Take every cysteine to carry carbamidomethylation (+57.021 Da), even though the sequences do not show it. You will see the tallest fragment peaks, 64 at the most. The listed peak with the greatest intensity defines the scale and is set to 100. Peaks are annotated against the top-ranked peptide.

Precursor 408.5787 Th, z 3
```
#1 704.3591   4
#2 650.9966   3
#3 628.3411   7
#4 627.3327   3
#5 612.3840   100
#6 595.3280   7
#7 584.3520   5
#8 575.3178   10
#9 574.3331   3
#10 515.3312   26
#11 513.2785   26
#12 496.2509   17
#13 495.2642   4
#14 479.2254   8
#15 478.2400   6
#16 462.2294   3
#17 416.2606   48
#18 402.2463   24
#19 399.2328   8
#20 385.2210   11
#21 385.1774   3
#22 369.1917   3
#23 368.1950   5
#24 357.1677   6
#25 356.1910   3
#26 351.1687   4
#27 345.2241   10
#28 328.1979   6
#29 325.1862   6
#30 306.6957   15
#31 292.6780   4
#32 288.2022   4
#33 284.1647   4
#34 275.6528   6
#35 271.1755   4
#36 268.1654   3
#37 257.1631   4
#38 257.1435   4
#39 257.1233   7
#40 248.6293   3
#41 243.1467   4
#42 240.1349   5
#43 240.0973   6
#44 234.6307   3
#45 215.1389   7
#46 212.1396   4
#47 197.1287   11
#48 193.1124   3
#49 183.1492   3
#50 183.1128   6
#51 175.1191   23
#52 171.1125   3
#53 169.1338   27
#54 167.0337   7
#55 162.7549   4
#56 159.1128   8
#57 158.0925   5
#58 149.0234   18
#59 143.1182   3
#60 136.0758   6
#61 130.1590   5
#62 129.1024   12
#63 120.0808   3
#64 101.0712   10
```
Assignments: 175.1191 y1, 288.2022 y2, 345.2241 y3, 416.2606 y4, 515.3312 y5, 612.3840 y6, 306.6957 y6^2, 257.1631 b2, 385.2210 b3, 193.1124 b3^2, 513.2785 b4, 257.1435 b4^2, 158.0925 y1-NH3, 271.1755 y2-NH3, 328.1979 y3-NH3, 399.2328 y4-NH3, 240.1349 b2-NH3, 120.0808 b2-H2O^2, 368.1950 b3-NH3, 495.2642 b4-H2O, 496.2509 b4-NH3, 248.6293 b4-NH3^2, 595.3280 b5-NH3, 143.1182 VA-CO internal, 169.1338 VP-CO internal, 171.1125 VA internal, 197.1287 VP internal, 257.1233 QQ internal, 268.1654 PVA internal, 325.1862 QVP internal, 356.1910 QQV internal, 101.0712 Imm-Q
Best hit: KQQQVPVAGIR - high
PTMs: none; Calculated mass: 1222.7146 Da; Backbone bonds with an ion: 9 of 10; Neutral mass: 1222.714 Da; Residues the ladder does not order: K1-Q2

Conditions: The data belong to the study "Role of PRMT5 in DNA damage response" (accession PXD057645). The sample is from Homo sapiens. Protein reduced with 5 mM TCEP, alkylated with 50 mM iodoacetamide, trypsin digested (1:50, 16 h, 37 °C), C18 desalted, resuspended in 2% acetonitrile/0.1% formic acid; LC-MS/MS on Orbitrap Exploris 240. Proteins were digested with trypsin. Fragmentation by HCD; spectra measured on Orbitrap Exploris 240.